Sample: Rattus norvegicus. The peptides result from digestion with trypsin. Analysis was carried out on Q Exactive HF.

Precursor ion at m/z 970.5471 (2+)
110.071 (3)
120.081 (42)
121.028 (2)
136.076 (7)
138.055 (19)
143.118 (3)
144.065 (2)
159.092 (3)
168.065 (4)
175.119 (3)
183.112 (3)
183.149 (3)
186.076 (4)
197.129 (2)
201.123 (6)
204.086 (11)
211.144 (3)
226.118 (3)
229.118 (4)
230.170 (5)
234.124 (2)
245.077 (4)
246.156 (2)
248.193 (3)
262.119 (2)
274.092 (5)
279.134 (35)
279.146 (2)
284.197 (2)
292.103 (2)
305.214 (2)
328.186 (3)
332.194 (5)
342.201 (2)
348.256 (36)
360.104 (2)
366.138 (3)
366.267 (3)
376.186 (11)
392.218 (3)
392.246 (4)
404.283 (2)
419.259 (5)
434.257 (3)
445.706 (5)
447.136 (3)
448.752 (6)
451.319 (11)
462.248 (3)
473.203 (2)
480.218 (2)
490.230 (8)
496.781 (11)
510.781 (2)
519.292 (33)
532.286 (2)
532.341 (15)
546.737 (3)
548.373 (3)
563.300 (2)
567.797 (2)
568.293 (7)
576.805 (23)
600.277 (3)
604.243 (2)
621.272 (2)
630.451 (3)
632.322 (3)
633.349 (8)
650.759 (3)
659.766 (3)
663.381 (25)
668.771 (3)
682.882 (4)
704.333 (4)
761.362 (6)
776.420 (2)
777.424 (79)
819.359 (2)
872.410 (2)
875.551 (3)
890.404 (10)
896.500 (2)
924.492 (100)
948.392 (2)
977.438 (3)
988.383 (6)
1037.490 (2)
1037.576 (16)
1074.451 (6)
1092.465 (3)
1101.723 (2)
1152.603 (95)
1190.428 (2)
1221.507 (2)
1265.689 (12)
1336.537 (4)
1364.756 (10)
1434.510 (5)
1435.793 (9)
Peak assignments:
ion	m/z
y2+	279.134
y3+	392.218
b1+	419.259
b2+	532.341
b3+	663.381
b4+	777.424
b5+	924.492
b6+	1037.576
b7+	1152.603
b8+	1265.689
b9+	1364.756
b10+	1435.793
a5+	896.500
internal IP-CO	183.149
internal ID-CO	201.123
internal IP	211.144
internal ID	229.118
internal NF-CO	234.124
internal NF	262.119
internal IVA	284.197
internal DIV	328.186
internal IDI	342.201
internal FID	376.186
internal NFID	490.230
F immonium	120.081
Y immonium	136.076
cleaved tag	305.214
Top hit: (+304.21)-NIMNFIDIVAIIPY 0.99
Formula: C86[13C]7H147N17[15N]2O23S
Error: -0.9 ppm
Matched intensity: 58%
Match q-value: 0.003
Source protein: Potassium voltage-gated channel subfamily A member 1 (Kcna1, P10499)
Organism: Rattus norvegicus
Neutral mass: 1939.080 Da
Order taken from the database: P13-Y14